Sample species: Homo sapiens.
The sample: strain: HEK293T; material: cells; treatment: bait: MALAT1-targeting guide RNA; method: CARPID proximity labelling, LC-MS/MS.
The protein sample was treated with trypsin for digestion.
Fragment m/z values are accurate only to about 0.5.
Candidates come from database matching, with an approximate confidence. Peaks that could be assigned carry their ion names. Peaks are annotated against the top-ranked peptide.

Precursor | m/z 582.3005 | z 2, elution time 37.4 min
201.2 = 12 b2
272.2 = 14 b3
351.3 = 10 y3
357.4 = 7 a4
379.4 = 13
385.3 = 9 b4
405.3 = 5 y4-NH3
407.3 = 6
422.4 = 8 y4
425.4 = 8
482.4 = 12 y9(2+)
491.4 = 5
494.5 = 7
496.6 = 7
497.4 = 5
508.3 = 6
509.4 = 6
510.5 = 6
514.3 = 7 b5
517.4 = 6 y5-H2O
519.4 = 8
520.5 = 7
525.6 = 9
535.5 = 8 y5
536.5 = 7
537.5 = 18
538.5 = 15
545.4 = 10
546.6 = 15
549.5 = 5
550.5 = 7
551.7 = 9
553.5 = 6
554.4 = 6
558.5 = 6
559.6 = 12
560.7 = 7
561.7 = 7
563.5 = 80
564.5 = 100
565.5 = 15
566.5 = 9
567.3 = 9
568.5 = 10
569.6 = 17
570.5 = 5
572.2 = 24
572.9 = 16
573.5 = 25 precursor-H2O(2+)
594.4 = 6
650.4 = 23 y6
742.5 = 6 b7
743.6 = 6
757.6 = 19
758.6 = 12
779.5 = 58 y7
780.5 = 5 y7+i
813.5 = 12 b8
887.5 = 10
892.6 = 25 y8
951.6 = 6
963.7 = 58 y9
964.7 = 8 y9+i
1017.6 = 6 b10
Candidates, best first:
* AQ[Deamidated]ALEDLAGFK - 50%
* AQ[Deamidated]AIEDLAGFK - 50%
I/L variants: identical fragment masses.
Measured neutral mass: 1162.586 Da